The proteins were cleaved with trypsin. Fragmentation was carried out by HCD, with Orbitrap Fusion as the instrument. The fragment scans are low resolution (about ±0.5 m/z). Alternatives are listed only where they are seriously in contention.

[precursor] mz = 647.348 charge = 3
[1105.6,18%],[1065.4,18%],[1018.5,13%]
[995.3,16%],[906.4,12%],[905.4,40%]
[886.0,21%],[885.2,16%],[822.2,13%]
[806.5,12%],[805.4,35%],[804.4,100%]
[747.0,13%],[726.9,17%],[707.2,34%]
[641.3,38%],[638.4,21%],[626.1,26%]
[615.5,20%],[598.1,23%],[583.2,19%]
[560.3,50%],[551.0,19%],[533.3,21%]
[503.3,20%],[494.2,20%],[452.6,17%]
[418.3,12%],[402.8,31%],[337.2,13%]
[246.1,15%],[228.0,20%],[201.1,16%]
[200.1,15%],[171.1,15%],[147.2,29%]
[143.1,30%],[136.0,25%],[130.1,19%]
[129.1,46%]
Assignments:
y1-H2O+: 129.1
a2+: 143.1
y1+: 147.2
b2+: 171.1
a3+: 200.1
b3+: 228.0
y2+: 246.1
a4+: 337.2
y7++: 402.8
b8++: 418.3
b9-H2O++: 452.6
b5+: 494.2
prec-H2O+++: 641.3
y6+ or b7+: 707.2
y7+: 804.4
y7+ iso1: 805.4
y8+: 905.4
y8+ iso1: 906.4
y9+: 1018.5
y10+: 1105.6
Assignment: AVGHEVNKSLTPGQEFVK, 0.99
PTMs: none | Molecular formula: C86H138N24O27 | Monoisotopic mass: 1939.0163 Da | Share of listed intensity explained: 58% | Observed mass: 1939.022 Da